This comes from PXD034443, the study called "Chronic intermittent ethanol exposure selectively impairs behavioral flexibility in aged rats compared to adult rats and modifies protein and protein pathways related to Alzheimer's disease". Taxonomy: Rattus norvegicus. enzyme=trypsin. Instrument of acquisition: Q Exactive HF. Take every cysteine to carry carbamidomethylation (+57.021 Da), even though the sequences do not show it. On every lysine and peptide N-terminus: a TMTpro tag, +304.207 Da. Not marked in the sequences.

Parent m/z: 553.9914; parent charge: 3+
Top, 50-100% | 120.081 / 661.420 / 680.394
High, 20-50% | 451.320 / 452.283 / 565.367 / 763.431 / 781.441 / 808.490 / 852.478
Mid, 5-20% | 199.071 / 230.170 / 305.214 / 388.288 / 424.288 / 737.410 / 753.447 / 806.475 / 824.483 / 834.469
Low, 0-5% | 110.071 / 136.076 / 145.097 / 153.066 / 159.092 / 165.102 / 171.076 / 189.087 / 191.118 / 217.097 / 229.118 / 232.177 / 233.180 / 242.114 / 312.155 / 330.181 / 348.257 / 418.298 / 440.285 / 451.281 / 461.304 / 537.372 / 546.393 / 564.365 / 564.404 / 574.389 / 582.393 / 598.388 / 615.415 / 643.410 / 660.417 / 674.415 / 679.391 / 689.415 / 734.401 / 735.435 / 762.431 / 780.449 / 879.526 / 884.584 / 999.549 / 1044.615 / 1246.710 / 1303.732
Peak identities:
mz,ion
451.320,y1 +K
564.404,y2 +L
661.420,y3 +N[Ammonia-loss]
808.490,y4 +F
879.526,y5 +A
452.283,b1 +F
565.367,b2 +L
680.394,b3 +D
781.441,b4 +T
852.478,b5 +A
999.549,b6 +F
546.393,y2-H2O
643.410,y3-H2O
763.431,b4-H2O
834.469,b5-H2O
424.288,a1
537.372,a2
753.447,a4
824.483,a5
229.118,internal-LD
120.081,imm(F)
305.214,intact tag
Best hit: FLDTAFN[Ammonia-loss]LK
Estimated probability: 0.90
Other possibilities: none
Mods: ammonia loss on N7
Error: -0.3 ppm
Cleavages seen: 8 of 8
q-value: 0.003
Protein: 2-oxoglutarate dehydrogenase-like, mitochondrial (Ogdhl, D3ZQD3)
Species: Rattus norvegicus
Neutral mass: 1658.952 Da
Residues the ladder does not order: none